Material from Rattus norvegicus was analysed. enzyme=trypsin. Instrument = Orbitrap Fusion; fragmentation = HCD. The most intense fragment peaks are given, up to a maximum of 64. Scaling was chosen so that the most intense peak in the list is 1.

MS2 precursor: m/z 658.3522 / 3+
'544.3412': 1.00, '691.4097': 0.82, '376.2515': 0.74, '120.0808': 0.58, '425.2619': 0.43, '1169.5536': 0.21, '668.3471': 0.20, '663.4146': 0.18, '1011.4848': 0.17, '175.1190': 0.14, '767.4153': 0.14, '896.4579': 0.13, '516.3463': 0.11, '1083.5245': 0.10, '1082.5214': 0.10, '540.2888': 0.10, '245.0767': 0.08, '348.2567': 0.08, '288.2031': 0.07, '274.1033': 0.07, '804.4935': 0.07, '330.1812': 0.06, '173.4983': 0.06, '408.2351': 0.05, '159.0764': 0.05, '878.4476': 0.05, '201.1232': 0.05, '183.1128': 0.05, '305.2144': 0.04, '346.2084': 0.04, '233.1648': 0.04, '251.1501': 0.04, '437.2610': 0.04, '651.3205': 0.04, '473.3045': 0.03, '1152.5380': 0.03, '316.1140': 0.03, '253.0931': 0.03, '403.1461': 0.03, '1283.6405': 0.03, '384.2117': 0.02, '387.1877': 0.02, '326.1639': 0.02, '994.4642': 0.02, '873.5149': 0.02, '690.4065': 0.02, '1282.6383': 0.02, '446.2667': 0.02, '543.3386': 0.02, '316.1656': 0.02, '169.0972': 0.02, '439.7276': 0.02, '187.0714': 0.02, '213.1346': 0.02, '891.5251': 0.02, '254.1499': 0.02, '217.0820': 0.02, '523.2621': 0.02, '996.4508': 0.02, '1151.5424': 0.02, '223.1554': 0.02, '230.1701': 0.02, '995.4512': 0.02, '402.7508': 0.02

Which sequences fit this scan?
[TMTpro]-APAFLSADEVQDHLR - high, 99%

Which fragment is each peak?
120.0808 (Imm-F), 159.0764 (int. SA), 169.0972 (int. PA), 175.1190 (y1), 183.1128 (int. LS-H2O), 187.0714 (int. AD), 201.1232 (int. LS), 213.1346 (y3^2+), 217.0820 (int. DE-CO), 223.1554 (int. HL-CO), 245.0767 (int. DE), 251.1501 (int. HL), 253.0931 (int. DH), 274.1033 (int. SAD), 288.2031 (y2), 305.2144 (whole tag), 316.1140 (int. ADE), 316.1656 (int. PAF), 326.1639 (y5-NH3^2+), 348.2567 (a1), 376.2515 (b1), 384.2117 (y6^2+), 387.1877 (int. LSAD), 403.1461 (int. SADE), 408.2351 (y3-NH3), 425.2619 (y3), 439.7276 (y7-H2O^2+), 473.3045 (b2), 516.3463 (a3), 523.2621 (y4-NH3), 540.2888 (y4), 544.3412 (b3), 651.3205 (y5-NH3), 663.4146 (a4), 668.3471 (y5), 691.4097 (b4), 767.4153 (y6), 804.4935 (b5), 873.5149 (b6-H2O), 878.4476 (y7-H2O), 891.5251 (b6), 896.4579 (y7), 994.4642 (y8-NH3), 1011.4848 (y8), 1082.5214 (y9), 1083.5245 (y9 M+1), 1151.5424 (y10-H2O), 1152.5380 (y10-NH3), 1169.5536 (y10), 1282.6383 (y11), 1283.6405 (y11 M+1)

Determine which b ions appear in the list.
b1, b2, b3, b4, b5 and b6.